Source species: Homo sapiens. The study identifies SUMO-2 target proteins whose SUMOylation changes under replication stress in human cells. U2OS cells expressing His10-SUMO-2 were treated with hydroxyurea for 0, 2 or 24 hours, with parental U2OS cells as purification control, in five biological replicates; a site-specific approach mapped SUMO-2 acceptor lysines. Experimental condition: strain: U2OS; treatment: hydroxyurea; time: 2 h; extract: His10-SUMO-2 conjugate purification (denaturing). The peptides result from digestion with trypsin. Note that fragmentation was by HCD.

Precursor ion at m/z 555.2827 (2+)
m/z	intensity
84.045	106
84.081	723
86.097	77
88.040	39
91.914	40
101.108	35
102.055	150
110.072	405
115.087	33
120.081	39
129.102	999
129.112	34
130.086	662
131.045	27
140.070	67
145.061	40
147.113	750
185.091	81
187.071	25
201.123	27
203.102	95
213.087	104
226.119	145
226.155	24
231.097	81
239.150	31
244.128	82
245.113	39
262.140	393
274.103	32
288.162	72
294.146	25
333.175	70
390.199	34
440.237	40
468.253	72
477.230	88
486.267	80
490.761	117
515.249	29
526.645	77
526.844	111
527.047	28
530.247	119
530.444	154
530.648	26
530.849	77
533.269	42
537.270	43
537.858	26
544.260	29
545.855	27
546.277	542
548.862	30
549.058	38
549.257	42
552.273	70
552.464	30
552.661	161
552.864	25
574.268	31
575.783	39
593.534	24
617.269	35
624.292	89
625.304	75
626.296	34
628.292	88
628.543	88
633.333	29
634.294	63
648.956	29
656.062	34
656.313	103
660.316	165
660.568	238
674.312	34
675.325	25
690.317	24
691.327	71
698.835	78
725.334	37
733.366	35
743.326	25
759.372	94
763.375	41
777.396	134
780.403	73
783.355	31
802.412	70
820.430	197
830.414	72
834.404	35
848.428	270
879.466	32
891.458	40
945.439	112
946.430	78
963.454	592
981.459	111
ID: ETVRFSGADK (99%)
Theoretical neutral mass: 1108.5513 Da
Mass error: -0.4 ppm
Intensity explained: 65%
Cleavages seen: 9 of 9
Protein: Zinc finger MYM-type protein 4 (ZMYM4, Q5VZL5)
Position in protein: 740-749
Neutral mass: 1108.551 Da
Assigned peaks: 84.045: imm E-H2O, 84.081: imm K-NH3, 88.040: imm D, 101.108: imm K, 102.055: a1, 120.081: imm F, 129.102: y1-H2O, 129.112: imm R, 130.086: y1-NH3, 145.061: internal SG, 147.113: y1, 187.071: internal AD, 201.123: internal TV, 203.102: a2, 213.087: b2-H2O, 231.097: b2, 244.128: y2-H2O, 245.113: y2-NH3, 262.140: y2, 333.175: y3, 390.199: y4, 440.237: y8++, 468.253: b4-H2O, 477.230: y5, 486.267: b4, 490.761: y9++, 546.277: parent-H2O++, 624.292: y6, 633.333: b5, 759.372: b7-H2O, 763.375: y7-NH3, 777.396: b7, 780.403: y7, 820.430: a8, 830.414: b8-H2O, 848.428: b8, 879.466: y8, 945.439: b9-H2O, 946.430: b9-NH3, 963.454: b9